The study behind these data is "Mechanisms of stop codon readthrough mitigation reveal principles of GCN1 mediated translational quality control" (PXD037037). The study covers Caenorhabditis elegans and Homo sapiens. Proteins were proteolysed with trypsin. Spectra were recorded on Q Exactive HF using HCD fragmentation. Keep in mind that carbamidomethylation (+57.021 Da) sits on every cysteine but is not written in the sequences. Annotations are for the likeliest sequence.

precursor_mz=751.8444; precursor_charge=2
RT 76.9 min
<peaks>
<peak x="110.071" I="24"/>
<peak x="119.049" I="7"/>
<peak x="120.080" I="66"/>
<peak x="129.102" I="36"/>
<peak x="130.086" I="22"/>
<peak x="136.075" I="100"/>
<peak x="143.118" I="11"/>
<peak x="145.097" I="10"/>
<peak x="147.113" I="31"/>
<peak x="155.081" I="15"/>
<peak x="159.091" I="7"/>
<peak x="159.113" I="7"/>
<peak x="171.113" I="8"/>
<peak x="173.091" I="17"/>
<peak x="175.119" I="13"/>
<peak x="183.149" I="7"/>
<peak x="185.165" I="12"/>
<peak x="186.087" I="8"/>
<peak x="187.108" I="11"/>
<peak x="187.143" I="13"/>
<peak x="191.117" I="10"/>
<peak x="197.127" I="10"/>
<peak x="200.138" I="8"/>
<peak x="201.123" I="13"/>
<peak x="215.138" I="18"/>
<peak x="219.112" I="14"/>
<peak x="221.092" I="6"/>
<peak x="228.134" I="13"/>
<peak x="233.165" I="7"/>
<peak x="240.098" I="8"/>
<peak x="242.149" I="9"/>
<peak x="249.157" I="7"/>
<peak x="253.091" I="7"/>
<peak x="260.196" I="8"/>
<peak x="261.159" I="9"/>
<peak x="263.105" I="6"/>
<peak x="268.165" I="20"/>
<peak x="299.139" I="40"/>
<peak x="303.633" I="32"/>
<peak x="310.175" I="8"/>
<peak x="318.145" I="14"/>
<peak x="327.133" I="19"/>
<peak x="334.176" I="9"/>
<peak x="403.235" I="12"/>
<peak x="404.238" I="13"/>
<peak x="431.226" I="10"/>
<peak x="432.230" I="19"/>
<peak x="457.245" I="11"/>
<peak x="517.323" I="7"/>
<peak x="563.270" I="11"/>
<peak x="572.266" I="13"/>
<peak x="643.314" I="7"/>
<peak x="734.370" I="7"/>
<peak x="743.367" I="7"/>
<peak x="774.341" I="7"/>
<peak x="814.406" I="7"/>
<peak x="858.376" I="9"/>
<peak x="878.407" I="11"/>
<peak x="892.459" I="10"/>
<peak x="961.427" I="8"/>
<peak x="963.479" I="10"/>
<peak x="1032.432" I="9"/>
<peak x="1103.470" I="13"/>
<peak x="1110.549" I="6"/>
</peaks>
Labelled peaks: 136.075 -> imm Y; 120.080 -> imm F; 129.102 -> y1-H2O; 147.113 -> y1; 130.086 -> y1-NH3; 268.165 -> b3-H2O; 173.091 -> b2; 155.081 -> b2-H2O; 1103.470 -> y9; 572.266 -> y4; 457.245 -> y3; 145.097 -> a2; 1032.432 -> y8; 310.175 -> y2; 643.314 -> y5; 774.341 -> y6
Possible sequences:
  ATLNAEEMADFYK (high, 99%)
Modifications: none | From protein: Cytochrome c oxidase assembly factor 8 (COA8, Q96IL0) | Position in protein: 145-157 | Organism: Homo sapiens | Neutral mass: 1501.674 Da